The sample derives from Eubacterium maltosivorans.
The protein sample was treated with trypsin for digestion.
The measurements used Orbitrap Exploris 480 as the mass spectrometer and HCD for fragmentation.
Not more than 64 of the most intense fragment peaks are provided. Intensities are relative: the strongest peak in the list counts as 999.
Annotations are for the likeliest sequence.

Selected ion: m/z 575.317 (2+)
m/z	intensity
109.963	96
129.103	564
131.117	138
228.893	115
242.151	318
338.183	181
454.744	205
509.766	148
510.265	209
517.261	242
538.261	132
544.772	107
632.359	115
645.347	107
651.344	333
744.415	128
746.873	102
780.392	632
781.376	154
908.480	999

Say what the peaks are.
338.18 = y2 +YR | 538.26 = y4 +AE | 651.34 = y5 +L | 780.39 = y6 +E | 908.48 = y7 +K | 454.74 = y7++ | 242.15 = b2 +IQ | 509.77 = y8-H2O++ | 510.27 = y8-NH3++

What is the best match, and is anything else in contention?
IQKELAEYR
Probability: 0.99

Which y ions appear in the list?
y2, y4, y5, y6 and y7.

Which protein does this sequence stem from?
Chaperone protein ClpB (clpB, A0A4P9C3N4), residues 449 to 457.

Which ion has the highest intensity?
Identity of m/z 908.480: y7 - the last 7 residues (KELAEYR), charge 1+.

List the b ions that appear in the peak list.
b2.